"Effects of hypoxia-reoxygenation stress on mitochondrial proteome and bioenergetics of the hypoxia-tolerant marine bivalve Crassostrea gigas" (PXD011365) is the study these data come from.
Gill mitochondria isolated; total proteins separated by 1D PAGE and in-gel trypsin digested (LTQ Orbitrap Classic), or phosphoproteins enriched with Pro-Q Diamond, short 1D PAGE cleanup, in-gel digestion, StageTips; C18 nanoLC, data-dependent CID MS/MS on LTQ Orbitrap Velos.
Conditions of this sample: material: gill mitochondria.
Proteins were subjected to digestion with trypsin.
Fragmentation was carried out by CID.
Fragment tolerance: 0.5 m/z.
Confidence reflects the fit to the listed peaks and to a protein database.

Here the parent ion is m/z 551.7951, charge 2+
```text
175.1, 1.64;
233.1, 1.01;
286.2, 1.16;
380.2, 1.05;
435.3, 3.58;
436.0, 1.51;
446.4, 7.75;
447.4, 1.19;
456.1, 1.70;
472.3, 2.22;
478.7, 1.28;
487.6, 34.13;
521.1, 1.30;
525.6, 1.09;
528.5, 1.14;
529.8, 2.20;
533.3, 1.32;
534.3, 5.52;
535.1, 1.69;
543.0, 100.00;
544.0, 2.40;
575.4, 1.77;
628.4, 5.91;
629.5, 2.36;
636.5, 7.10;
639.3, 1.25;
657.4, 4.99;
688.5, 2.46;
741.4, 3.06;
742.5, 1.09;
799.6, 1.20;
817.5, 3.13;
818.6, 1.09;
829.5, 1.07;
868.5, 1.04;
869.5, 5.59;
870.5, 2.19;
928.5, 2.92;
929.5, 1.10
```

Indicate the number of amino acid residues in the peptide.
9 residues.

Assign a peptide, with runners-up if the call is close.
ERELEATVR - confident, 99%

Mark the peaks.
prec-H2O^2	543.0
y8^2	487.6
y4	446.4
b5	657.4
y7	817.5
b8	928.5
y6	688.5
y4 13C	447.4
b8 13C	929.5
y7 13C	818.6
b7	829.5

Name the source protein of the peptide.
Band 7 domain-containing protein (A0A8W8L6N7), residues 286 to 294; it is shared, with other genes numbering 1.

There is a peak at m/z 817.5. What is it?
The signal at m/z 817.5 is annotated y7: the last 7 residues (ELEATVR), charge 1+.

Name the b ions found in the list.
b5, b7 and b8.

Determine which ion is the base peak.
Assignment for m/z 543.0: prec-H2O^2, i.e. the whole peptide after loss of water.